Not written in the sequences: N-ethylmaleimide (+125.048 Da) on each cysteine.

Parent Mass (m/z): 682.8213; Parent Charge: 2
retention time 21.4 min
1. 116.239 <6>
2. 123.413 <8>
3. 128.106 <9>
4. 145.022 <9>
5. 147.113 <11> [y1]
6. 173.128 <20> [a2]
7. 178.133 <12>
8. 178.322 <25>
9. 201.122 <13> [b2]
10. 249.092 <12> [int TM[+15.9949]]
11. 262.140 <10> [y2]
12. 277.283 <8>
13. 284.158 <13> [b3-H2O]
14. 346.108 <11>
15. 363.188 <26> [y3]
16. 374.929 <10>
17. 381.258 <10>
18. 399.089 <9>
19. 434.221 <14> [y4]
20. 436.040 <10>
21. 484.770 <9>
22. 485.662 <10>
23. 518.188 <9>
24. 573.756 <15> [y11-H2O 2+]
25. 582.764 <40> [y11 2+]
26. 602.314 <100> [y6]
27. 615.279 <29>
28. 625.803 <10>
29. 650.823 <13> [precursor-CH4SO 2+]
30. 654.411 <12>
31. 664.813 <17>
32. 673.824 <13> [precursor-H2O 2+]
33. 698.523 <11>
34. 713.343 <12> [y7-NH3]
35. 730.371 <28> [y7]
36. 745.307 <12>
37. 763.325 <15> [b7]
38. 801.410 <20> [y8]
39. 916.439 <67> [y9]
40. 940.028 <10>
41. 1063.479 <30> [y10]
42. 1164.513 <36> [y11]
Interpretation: VTTM[+15.9949]DAQPAATDK (99%)
Modifications: oxidation on M4 | Calculated monoisotopic mass: 1363.6289 Da | Precursor mass error: -0.7 ppm | Cleavages seen: 10 of 12 | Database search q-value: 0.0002 | Residues whose order the peaks leave open: V1-T2, P8-A9

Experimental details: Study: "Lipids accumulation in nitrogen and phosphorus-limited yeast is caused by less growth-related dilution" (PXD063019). Species in the dataset: Yarrowia lipolytica and Rhodotorula toruloides. Conditions of this sample: strain: IFO0880; material: cells; method: label-free data-dependent acquisition, Orbitrap Fusion Lumos. Digested with trypsin. Peptide fragmentation: HCD.